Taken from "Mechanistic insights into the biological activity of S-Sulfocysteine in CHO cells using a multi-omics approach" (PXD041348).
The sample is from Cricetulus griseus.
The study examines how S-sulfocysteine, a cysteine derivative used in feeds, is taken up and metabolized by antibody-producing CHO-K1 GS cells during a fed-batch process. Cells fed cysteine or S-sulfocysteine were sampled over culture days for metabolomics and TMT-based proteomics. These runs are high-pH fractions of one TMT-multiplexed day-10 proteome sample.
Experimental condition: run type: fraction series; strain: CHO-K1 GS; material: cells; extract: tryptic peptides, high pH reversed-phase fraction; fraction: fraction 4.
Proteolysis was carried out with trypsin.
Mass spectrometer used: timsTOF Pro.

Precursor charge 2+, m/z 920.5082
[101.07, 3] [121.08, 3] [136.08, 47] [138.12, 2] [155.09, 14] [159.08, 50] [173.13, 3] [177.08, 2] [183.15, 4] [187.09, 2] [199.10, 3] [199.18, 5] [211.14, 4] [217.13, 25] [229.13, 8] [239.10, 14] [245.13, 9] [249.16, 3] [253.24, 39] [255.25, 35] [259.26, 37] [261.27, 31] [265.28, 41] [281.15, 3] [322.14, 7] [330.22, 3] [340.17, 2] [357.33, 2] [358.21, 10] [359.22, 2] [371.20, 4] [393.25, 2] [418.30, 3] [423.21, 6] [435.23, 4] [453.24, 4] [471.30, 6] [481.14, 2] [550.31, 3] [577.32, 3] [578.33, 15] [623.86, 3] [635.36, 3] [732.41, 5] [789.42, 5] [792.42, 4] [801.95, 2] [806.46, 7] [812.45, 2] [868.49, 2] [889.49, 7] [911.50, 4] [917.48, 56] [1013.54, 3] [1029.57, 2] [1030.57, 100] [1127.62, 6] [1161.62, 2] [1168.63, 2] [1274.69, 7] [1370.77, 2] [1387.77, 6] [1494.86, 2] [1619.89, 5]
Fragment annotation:
- y4, 453.24
- b1 +(+304.21)-L, 418.30
- b2 +C(+57.02), 578.33
- b4 +PG, 732.41
- b5 +G, 789.42
- b6 +Q, 917.48
- b7 +L, 1030.57
- b8 +P, 1127.62
- b9 +F, 1274.69
- b10 +L, 1387.77
- y2-H2O, 159.08
- y3-H2O, 322.14
- y4-H2O, 435.23
- y7-H2O, 792.42
- b7-NH3, 1013.54
- b10-NH3, 1370.77
- a6, 889.49
- p-H2O++, 911.50
- int(PF-CO), 217.13
- int(PF), 245.13
- int(LPF), 358.21
- int(LPFL), 471.30
- imm(Q), 101.07
- imm(Y), 136.08
Proposed peptide: (+304.21)-LC(+57.02)PGGQLPFLLYGT
Estimated probability: 99%
Modifications: a TMTpro tag on the N-terminus and carbamidomethylation on C2 | Calculated monoisotopic mass: 1838.9925 Da | Mass error: +5.1 ppm | Explained intensity: 55% | Cleavages seen: 9 of 13 | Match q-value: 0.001 | Neutral mass: 1839.002 Da